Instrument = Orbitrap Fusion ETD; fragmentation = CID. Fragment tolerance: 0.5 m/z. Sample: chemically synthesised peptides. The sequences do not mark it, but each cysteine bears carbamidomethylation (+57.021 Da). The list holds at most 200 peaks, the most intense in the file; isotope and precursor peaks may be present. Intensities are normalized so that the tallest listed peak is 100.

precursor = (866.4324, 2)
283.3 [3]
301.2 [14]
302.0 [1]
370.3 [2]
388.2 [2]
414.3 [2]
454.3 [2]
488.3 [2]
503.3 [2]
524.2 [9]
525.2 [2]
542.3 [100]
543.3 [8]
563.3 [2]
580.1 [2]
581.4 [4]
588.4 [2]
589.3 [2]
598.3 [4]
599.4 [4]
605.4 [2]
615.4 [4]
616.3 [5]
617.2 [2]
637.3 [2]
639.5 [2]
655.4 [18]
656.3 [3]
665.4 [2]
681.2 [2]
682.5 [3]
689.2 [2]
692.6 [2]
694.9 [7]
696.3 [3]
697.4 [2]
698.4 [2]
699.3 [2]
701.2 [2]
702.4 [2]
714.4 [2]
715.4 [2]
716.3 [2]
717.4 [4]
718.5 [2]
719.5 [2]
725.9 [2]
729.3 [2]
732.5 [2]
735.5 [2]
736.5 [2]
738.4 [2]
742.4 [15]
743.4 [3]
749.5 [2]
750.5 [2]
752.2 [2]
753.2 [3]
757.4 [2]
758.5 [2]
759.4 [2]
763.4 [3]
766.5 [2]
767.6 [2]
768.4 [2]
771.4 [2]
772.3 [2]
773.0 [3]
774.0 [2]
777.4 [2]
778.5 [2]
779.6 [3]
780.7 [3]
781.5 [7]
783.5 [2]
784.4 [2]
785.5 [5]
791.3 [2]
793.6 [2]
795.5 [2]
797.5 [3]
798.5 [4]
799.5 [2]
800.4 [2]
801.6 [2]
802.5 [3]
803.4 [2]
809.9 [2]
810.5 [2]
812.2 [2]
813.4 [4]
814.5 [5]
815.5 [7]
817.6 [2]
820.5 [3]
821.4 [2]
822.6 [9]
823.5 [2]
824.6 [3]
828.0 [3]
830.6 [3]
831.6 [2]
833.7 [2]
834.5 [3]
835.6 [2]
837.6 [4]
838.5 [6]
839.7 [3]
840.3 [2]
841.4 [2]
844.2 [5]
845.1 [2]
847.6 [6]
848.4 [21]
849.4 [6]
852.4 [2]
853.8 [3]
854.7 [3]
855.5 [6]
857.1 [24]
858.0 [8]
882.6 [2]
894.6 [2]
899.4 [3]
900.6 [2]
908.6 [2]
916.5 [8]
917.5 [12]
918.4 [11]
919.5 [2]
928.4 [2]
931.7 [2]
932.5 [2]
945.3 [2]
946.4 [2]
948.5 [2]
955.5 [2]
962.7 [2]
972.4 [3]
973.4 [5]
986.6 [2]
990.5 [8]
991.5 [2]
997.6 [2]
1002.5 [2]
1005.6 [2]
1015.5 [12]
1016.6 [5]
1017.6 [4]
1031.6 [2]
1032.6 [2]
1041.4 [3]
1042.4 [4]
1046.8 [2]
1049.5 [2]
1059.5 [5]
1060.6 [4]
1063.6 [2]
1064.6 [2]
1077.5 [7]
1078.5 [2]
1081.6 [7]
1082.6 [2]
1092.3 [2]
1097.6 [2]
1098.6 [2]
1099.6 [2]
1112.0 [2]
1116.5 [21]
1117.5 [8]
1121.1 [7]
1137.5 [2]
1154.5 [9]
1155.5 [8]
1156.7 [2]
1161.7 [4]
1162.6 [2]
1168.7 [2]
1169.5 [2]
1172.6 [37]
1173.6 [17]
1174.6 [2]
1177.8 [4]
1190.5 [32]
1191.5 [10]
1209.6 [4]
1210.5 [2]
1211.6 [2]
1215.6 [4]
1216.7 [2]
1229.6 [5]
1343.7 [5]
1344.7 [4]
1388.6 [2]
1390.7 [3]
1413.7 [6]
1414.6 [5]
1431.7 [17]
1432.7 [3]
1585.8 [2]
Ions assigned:
301.2: y3
388.2: y4
503.3: b5
524.2: y6-H2O
542.3: y6
543.3: y6 M+1
598.3: b6-H2O
616.3: b6
617.2: b6 M+1
637.3: y7-H2O
655.4: y7
656.3: y7 M+1
699.3: b7-H2O
717.4: b7
718.5: b7 M+1
742.4: y8
743.4: y8 M+1
838.5: y9-NH3
839.7: y9-NH3 M+1
855.5: y9
857.1: prec-H2O^2
972.4: b9-H2O
973.4: b9-NH3
990.5: b9
991.5: b9 M+1
1015.5: y10
1016.6: y10 M+1
1049.5: a10
1059.5: b10-H2O
1060.6: b10-H2O M+1
1077.5: b10
1078.5: b10 M+1
1099.6: y11-NH3
1116.5: y11
1117.5: y11 M+1
1172.6: b11-H2O
1190.5: b11
1191.5: b11 M+1
1229.6: y12
1343.7: y13
1413.7: b14-H2O
1431.7: b14
1432.7: b14 M+1
Interpretation: TSAENLTCLSLPGSPGK
Est. probability: 99%
Mods: only the fixed ones
Calculated monoisotopic mass: 1730.8509 Da
Mass error: -0.4 ppm
Intensity explained: 48%
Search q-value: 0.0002
Precursor neutral mass: 1730.850 Da